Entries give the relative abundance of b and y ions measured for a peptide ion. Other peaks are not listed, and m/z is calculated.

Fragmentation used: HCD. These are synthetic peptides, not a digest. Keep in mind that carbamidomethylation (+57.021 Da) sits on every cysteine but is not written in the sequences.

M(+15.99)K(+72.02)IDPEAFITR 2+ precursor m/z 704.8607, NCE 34
175.119  207 (y(1)), 276.167  41 (y(2)), 348.159  252 (b(2)), 389.251  22 (y(3)), 417.229  16 (y(7)++), 461.243  173 (b(3)), 536.319  28 (y(4)), 576.270  40 (b(4))
607.356  105 (y(5)), 736.399  38 (y(6)), 833.452  999 (y(7)), 948.479  390 (y(8)), 1061.563  305 (y(9)), 1261.679  25 (y(10))

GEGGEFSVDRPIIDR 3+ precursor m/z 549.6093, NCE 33
175.119  217 (y(1)), 187.071  221 (b(2)), 244.093  69 (b(3)), 290.146  11 (y(2)), 301.114  9 (b(4)), 307.187  4 (y(5)++), 385.238  189 (y(6)++), 403.230  16 (y(3))
430.157  3 (b(5)), 442.751  42 (y(7)++), 492.285  57 (y(8)++), 516.314  6 (y(4)), 535.801  237 (y(9)++), 609.336  368 (y(10)++), 613.367  89 (y(5)), 673.857  91 (y(11)++)
702.367  148 (y(12)++), 730.878  999 (y(13)++), 769.468  10 (y(6))

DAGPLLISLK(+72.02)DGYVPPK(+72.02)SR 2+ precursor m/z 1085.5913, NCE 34
175.119  40 (y(1)), 187.071  4 (b(2)), 244.093  7 (b(3)), 262.151  37 (y(2)), 341.146  40 (b(4)), 454.230  85 (b(5)), 462.267  14 (y(3)), 559.320  62 (y(4))
567.314  114 (b(6)), 656.373  999 (y(5)), 680.398  38 (b(7)), 755.441  94 (y(6)), 767.430  20 (b(8)), 880.514  11 (b(9)), 918.504  36 (y(7)), 975.526  291 (y(8))
1080.630  4 (b(10)), 1090.553  150 (y(9)), 1290.669  160 (y(10)), 1403.753  78 (y(11)), 1415.742  4 (b(13)), 1490.785  326 (y(12)), 1603.869  148 (y(13)), 1716.953  35 (y(14))

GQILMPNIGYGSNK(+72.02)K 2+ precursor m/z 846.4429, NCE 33
147.113  26 (y(1)), 186.087  607 (b(2)), 299.171  548 (b(3)), 347.229  127 (y(2)), 412.255  140 (b(4)), 461.272  36 (y(3)), 543.296  39 (b(5)), 548.304  60 (y(4))
575.299  69 (y(10)++), 605.325  150 (y(5)), 640.819  16 (y(11)++), 768.389  79 (y(6)), 825.410  292 (y(7)), 938.494  98 (y(8)), 1052.537  66 (y(9)), 1149.590  999 (y(10))
1280.630  190 (y(11)), 1393.714  108 (y(12))

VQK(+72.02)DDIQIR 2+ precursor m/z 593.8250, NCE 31
175.119  280 (y(1)), 228.134  403 (b(2)), 288.203  129 (y(2)), 386.198  6 (b(6)++), 416.262  213 (y(3)), 428.250  158 (b(3)), 480.261  85 (y(7)++), 529.346  284 (y(4))
544.291  146 (y(8)++), 644.373  212 (y(5)), 658.304  9 (b(5)), 759.400  646 (y(6)), 899.447  5 (b(7)), 959.516  999 (y(7)), 1087.574  61 (y(8))

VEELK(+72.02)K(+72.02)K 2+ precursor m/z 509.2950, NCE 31
147.113  169 (y(1)), 229.118  840 (b(2)), 330.718  41 (y(4)++), 347.229  402 (y(2)), 358.161  183 (b(3)), 395.239  18 (y(5)++), 459.761  14 (y(6)++), 471.245  14 (b(4))
547.345  410 (y(3)), 660.429  336 (y(4)), 671.361  7 (b(5)), 789.472  999 (y(5)), 918.514  502 (y(6))

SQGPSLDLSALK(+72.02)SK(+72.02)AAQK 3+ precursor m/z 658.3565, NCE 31
138.089  9 (y(2)++), 147.113  492 (y(1)), 216.098  442 (b(2)), 273.119  119 (b(3)), 275.171  128 (y(2)), 309.184  19 (y(5)++), 346.208  290 (y(3)), 352.701  49 (y(6)++)
370.172  23 (b(4)), 417.246  333 (y(4)), 452.759  210 (y(7)++), 457.204  23 (b(5)), 509.301  137 (y(8)++), 570.288  68 (b(6)), 617.362  290 (y(5)), 685.315  151 (b(7))
702.391  21 (y(12)++), 704.394  999 (y(6)), 778.912  4 (b(14)++), 798.399  108 (b(8)), 849.949  6 (b(16)++), 850.975  39 (y(15)++), 879.486  14 (y(16)++), 885.431  127 (b(9))
904.510  599 (y(7)), 943.515  9 (y(17)++), 956.468  157 (b(10)), 1017.594  224 (y(8)), 1069.552  114 (b(11)), 1088.631  83 (y(9)), 1175.663  143 (y(10)), 1269.668  36 (b(12))
1288.747  18 (y(11)), 1356.701  27 (b(13)), 1403.774  12 (y(12)), 1603.890  4 (y(14))

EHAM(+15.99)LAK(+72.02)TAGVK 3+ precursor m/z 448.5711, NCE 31
134.058  12 (b(2)++), 147.113  922 (y(1)), 169.577  16 (b(3)++), 187.624  10 (y(4)++), 238.147  64 (y(5)++), 243.094  67 (b(4)++), 246.181  103 (y(2)), 267.109  141 (b(2))
299.636  37 (b(5)++), 303.203  263 (y(3)), 373.724  41 (y(7)++), 374.240  410 (y(4)), 435.213  151 (b(7)++), 475.287  742 (y(5)), 485.181  403 (b(4)), 485.737  24 (b(8)++)
549.766  4 (b(10)++), 598.265  476 (b(5)), 669.302  198 (b(6)), 675.404  999 (y(6)), 746.441  173 (y(7)), 859.525  15 (y(8)), 869.419  25 (b(7))

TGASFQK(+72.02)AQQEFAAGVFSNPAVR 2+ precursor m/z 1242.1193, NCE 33
175.119  535 (y(1)), 230.114  147 (b(3)), 274.187  112 (y(2)), 442.277  885 (y(4)), 556.320  159 (y(5)), 592.273  141 (b(6)), 643.352  280 (y(6)), 790.421  817 (y(7))
792.389  159 (b(7)), 863.426  178 (b(8)), 889.489  116 (y(8)), 946.510  986 (y(9)), 1017.548  919 (y(10)), 1088.585  851 (y(11)), 1235.653  699 (y(12)), 1364.696  719 (y(13))
1492.754  999 (y(14)), 1620.813  697 (y(15)), 1691.850  891 (y(16)), 1891.966  205 (y(17))

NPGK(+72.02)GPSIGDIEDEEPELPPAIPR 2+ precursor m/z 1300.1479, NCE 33
212.103  104 (b(2)), 269.124  90 (b(3)), 272.172  234 (y(2)), 385.256  110 (y(3)), 469.241  139 (b(4)), 553.346  146 (y(5)), 650.398  999 (y(6)), 710.347  99 (b(7))
989.578  550 (y(9)), 1037.521  113 (y(19)++), 1118.620  111 (y(10)), 1247.663  160 (y(11)), 1362.690  155 (y(12)), 1491.733  140 (y(13)), 1776.865  258 (y(16))

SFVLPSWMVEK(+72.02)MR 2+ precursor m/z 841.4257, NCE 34
175.119  513 (y(1)), 235.108  935 (b(2)), 334.176  453 (b(3)), 506.276  59 (y(3)), 618.299  40 (y(9)++), 635.318  73 (y(4)), 724.375  100 (y(11)++), 734.387  127 (y(5))
865.427  146 (y(6)), 1051.506  113 (y(7)), 1138.538  135 (y(8)), 1235.591  999 (y(9)), 1348.675  74 (y(10))